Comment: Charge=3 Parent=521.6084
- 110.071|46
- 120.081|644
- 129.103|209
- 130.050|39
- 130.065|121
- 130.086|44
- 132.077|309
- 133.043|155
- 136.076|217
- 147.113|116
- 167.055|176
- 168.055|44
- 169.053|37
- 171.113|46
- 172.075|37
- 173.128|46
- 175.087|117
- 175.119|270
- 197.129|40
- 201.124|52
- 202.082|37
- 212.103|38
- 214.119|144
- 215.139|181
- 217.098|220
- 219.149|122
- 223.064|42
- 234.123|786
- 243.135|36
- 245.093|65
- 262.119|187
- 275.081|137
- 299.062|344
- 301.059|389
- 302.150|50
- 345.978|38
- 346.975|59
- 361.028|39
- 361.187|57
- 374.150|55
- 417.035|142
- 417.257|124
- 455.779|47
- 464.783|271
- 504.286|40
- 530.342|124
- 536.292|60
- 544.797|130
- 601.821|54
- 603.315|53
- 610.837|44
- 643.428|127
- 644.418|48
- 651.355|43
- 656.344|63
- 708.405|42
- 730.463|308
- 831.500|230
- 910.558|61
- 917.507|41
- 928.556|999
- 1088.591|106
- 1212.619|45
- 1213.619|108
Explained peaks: y1 +R = 175.12, y3 +NK = 417.26, y4 +I = 530.34, y5 +L = 643.43, y6 +S = 730.46, y7 +T = 831.50, y8 +P = 928.56, y8^2 = 464.78, y9 +C(cam) = 1088.59, y9^2 = 544.80, y10^2 +N = 601.82, y11^2 +V = 651.36, b2 +NF = 262.12, b3 +V = 361.19, y8-18 = 910.56, y8-18^2 = 455.78, y9-17^2 = 536.29, b2-17 = 245.09, a2 = 234.12, int(SL-28) = 173.13, int(SL) = 201.12, int(VN) = 214.12, int(NC(cam)) = 275.08, int(VNC(cam)) = 374.15, imm F = 120.08, imm C(cam) = 133.04
Putative peptide: NFVNC(cam)PTSLINKR (confidence 99%)
Error: -0.1 ppm
Bond coverage: 10 of 12
From protein: Uncharacterized protein (LOC101264227, A0A3Q7H3Z1)
Protein's organism: Solanum lycopersicum
Order not shown by the fragments: N1-F2, N11-K12

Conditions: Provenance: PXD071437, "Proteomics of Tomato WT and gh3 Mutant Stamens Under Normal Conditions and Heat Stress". In terms of species, the sample is from Solanum lycopersicum. Sample conditions: strain: Micro-Tom; material: stamens from 10 mm floral buds. Digestion: trypsin. Measurements were performed with Q Exactive as the instrument.